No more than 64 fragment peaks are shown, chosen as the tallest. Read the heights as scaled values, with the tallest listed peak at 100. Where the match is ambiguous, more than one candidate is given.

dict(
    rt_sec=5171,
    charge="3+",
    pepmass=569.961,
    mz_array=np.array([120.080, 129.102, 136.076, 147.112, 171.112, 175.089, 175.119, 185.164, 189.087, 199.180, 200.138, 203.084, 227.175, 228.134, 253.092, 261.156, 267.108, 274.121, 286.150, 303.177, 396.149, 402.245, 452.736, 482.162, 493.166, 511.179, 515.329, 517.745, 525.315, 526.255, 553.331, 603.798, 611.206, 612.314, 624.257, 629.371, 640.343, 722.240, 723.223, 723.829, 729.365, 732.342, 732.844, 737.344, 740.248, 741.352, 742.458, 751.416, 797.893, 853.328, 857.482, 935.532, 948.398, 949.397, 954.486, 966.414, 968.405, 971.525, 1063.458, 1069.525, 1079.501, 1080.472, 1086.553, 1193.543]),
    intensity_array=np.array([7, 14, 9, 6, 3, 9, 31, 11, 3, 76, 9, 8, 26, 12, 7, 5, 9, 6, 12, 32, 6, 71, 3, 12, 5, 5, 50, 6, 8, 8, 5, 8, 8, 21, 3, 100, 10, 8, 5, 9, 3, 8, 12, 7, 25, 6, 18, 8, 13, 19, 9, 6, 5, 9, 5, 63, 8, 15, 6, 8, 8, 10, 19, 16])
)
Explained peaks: 175.119 -> y1+ +R; 303.177 -> y2+ +Q; 402.245 -> y3+ +V; 515.329 -> y4+ +L; 629.371 -> y5+ +N; 742.458 -> y6+ +L; 857.482 -> y7+ +D; 971.525 -> y8+ +N; 1086.553 -> y9+ +D; 612.314 -> y10++ +H; 741.352 -> y12++ +EE; 797.893 -> y13++ +L; 227.175 -> b2+ +LL; 737.344 -> b6+; 966.414 -> b8+ +ND; 1079.501 -> b9+ +L; 1193.543 -> b10+ +N; 286.150 -> y2-NH3+; 1069.525 -> y9-NH3+; 603.798 -> y10-NH3++; 732.342 -> y12-H2O++; 732.844 -> y12-NH3++; 948.398 -> b8-H2O+; 949.397 -> b8-NH3+; 199.180 -> a2+; 200.138 -> int(LN-CO); 228.134 -> int(LN); 253.092 -> int(HD); 267.108 -> int(EH); 396.149 -> int(EEH); 482.162 -> int(HDND); 511.179 -> int(EEHD)
Suggested sequence: LLEEHDNDLNLVQR
P(correct): 99%
Mods: none
Formula: C72H118N22O26
Monoisotopic mass: 1706.8588 Da
Matched intensity: 74%
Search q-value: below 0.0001
Protein match: Quinidine resistance protein 2 (QDR2, P40474)

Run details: The sample originates from Saccharomyces cerevisiae. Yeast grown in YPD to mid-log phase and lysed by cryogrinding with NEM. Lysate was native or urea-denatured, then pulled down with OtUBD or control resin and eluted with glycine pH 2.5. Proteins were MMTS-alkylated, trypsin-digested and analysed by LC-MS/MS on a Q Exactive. The sample: material: whole cell lysate, affinity pulldown eluate; medium: YPD; time: mid-exponential phase. The proteins had been digested by trypsin. Note that the instrument was Q Exactive.